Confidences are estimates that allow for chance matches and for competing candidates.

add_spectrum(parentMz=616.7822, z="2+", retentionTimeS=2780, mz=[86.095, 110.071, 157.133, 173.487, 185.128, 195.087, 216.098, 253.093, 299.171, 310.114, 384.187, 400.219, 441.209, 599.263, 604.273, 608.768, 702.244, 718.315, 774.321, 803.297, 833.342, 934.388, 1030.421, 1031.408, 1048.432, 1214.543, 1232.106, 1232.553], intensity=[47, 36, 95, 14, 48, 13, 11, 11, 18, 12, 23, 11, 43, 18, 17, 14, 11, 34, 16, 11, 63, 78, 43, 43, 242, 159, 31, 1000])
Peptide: ALNTDNYGHDL, 99%
Modifications: none
Chemical formula: C52H77N15O20
Matched intensity: 86%
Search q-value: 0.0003
Source protein: Spectrin alpha chain, non-erythrocytic 1 (SPTAN1, Q13813)
Position in protein: 1255-1265
Measured neutral mass: 1231.550 Da
Order not shown by the fragments: A1-L2, H9-L11
Identified fragments:
86.095  imm(L/I)
110.071  imm(H)
157.133  a2+
185.128  b2+
299.171  b3+
310.114  int GHD
384.187  y3+
400.219  b4+
441.209  y4+
604.273  y5+
718.315  y6+
833.342  y7+
934.388  y8+
1030.421  y9-H2O+
1031.408  y9-NH3+
1048.432  y9+
1232.553  prec+

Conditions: The sample originates from Homo sapiens. Recorded for this sample: run type: fraction series; strain: SK-N-MC expressing HLA-A*02:01; material: cells; health: Ewing sarcoma; treatment: untreated; extract: HLA class I peptides (bb7.2 immunoprecipitation); fraction: 6. Was there a digestion step? No, the peptides were measured without protease treatment. Note that the instrument was Orbitrap Fusion.